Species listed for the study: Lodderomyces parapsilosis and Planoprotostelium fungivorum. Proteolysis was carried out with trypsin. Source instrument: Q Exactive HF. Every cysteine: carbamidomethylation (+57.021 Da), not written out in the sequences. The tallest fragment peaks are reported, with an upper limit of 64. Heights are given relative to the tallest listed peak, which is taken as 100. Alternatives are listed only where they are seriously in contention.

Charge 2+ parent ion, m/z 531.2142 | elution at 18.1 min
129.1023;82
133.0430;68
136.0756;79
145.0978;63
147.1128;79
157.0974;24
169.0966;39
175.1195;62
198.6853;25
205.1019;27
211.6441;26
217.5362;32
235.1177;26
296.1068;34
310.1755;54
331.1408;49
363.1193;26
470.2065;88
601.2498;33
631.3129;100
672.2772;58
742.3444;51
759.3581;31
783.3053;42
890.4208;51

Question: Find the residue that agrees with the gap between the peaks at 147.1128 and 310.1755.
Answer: With a residue mass of 163.0633, tyrosine (Y) matches the gap of 163.0627.

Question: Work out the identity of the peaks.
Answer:
mz,ion
129.1023,y1-H2O
133.0430,imm C(cam)
136.0756,imm Y
147.1128,y1
310.1755,y2
331.1408,internal-QAM
470.2065,y3
601.2498,y4
672.2772,y5

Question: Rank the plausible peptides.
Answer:
1. TCQAMCYK, 99%

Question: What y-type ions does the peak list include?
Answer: y1, y2, y3, y4 and y5.

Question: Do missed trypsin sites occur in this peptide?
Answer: None present.

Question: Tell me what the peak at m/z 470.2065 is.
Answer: m/z 470.2065 = y3; the last 3 residues (CYK), charge 1+.

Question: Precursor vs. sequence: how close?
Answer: Error -0.2 ppm vs. calculated m/z 531.2143.